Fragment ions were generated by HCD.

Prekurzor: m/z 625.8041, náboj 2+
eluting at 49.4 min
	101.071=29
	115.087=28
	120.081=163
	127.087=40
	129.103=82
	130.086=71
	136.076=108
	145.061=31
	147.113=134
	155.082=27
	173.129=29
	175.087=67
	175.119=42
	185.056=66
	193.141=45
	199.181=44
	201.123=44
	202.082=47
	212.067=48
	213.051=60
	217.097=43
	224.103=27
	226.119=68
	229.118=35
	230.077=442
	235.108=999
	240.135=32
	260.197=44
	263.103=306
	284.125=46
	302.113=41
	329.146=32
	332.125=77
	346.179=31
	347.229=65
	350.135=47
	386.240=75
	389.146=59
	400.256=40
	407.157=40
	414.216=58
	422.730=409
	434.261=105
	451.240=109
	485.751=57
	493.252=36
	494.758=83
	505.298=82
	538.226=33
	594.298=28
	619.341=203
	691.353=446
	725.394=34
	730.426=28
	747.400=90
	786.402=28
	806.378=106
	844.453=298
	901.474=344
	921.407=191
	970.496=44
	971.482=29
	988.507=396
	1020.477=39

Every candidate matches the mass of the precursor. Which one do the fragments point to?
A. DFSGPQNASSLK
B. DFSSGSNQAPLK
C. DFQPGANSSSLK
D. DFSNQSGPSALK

Choice A (DFSGPQNASSLK). Matching the b and y ions to the spectrum gives 16 for A, 8 for B, 7 for C and 8 for D.

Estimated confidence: confident
Peak assignments: y1 at 147.113; y2 at 260.197; y3 at 347.229; y4 at 434.261; y5 at 505.298; y6 at 619.341; y7 at 747.400; y8 at 844.453; y8++ at 422.730; y9 at 901.474; y9++ at 451.240; y10 at 988.507; y10++ at 494.758; b2 at 263.103; b3 at 350.135; b4 at 407.157; y1-H2O at 129.103; y1-NH3 at 130.086; y8-NH3++ at 414.216; y10-H2O at 970.496; y10-NH3 at 971.482; y10-H2O++ at 485.751; b3-H2O at 332.125; b4-H2O at 389.146; a2 at 235.108; int(GP-CO) at 127.087; int(SG) at 145.061; int(GP) at 155.082; int(SL-CO) at 173.129; int(SL) at 201.123; int(PQ) at 226.119; imm. Q at 101.071; imm. F at 120.081